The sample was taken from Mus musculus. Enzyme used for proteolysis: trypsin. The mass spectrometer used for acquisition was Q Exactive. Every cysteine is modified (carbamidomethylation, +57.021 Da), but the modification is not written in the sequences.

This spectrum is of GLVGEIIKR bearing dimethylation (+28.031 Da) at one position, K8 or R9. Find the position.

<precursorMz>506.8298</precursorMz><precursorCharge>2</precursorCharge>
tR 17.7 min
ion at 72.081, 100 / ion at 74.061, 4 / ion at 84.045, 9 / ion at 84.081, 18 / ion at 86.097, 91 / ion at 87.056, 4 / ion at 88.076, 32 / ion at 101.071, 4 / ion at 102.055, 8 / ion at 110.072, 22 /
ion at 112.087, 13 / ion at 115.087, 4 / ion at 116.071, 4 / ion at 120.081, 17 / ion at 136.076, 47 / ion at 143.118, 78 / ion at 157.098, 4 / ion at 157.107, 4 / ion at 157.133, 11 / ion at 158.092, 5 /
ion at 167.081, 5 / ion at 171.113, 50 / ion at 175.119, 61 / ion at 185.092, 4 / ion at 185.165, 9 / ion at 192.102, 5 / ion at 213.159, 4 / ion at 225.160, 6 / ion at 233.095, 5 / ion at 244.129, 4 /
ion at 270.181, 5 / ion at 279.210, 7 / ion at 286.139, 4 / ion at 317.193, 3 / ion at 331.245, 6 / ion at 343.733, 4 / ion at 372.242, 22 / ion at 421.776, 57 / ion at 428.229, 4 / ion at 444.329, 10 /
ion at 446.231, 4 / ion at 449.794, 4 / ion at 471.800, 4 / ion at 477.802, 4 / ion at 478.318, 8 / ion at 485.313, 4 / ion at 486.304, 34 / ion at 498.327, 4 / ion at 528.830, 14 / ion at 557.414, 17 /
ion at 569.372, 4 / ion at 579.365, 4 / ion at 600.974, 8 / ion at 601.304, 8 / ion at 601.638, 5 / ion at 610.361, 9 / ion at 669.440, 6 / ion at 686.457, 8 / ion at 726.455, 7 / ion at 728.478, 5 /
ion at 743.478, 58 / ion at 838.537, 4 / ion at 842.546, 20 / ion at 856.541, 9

It is on K8, making the peptide GLVGEIIK[+28.0313]R. With the modification on K8 there is a fit to y1+ at 175.119 and b8+ at 838.537; with it on R9 there is not.

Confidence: 90%
Ion assignments: immonium V (72.08), immonium E-H2O (84.05), immonium L/I (86.10), immonium E (102.06), immonium R-NH3 (112.09), a2+ (143.12), int. VG (157.10), y1-H2O+ (157.11), y1-NH3+ (158.09), b2+ (171.11), y1+ (175.12), int. LV-CO (185.17), int. LV (213.16), b3+ (270.18), y4++ (279.21), int. VGE (286.14), y2+ (331.25), y5++ (343.73), y6++ (372.24), y7++ (421.78), y3+ (444.33), y8++ (478.32), y4+ (557.41), y5+ (686.46), y6-NH3+ (726.46), y6+ (743.48), b8+ (838.54), y7+ (842.55)